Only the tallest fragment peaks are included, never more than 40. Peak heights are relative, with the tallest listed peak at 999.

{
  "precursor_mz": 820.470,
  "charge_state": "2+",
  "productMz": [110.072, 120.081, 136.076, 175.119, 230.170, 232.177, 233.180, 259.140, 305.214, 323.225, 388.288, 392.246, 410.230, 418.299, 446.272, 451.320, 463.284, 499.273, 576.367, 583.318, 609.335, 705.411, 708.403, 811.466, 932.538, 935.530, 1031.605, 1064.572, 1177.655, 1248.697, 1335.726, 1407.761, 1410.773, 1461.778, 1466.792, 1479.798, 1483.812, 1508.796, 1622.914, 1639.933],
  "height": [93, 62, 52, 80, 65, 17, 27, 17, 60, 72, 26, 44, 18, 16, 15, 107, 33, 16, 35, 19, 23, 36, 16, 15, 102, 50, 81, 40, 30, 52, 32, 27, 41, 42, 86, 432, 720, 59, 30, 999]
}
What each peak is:
* 175.119 = y(1)
* 446.272 = y(4)
* 609.335 = y(5)
* 708.403 = y(6)
* 935.530 = y(8)
* 1064.572 = y(9)
* 1177.655 = y(10)
* 1248.697 = y(11)
* 392.246 = b(1)
* 463.284 = b(2)
* 576.367 = b(3)
* 705.411 = b(4)
* 932.538 = b(6)
* 1031.605 = b(7)
* 259.140 = y(2)-NH3
* 811.466 = p-H2O++
* 1639.933 = p
* 136.076 = imm Y
* 305.214 = tag ion
Suggested sequence: (tmtpro)-SALENIVYAVTR (prob. 0.99)
Mods: a TMTpro tag on the N-terminus
Chemical formula: C67[13C]7H123N17[15N]2O22
Monoisotopic mass: 1638.9266 Da
Bond coverage: 8 of 11
Observed mass: 1638.925 Da
Order not shown by the fragments: N5-I6, A9-T11

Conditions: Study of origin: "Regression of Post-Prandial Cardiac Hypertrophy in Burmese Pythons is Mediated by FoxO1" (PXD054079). Species: Python bivittatus. Sample details: material: heart ventricle tissue; mixed: pooled feeding timepoints (TMT multiplex). Proteins were cut into peptides with trypsin. Instrument used: Q Exactive HF-X. Multiply charged fragments may be listed at their singly charged m/z, since the data were charge-deconvoluted.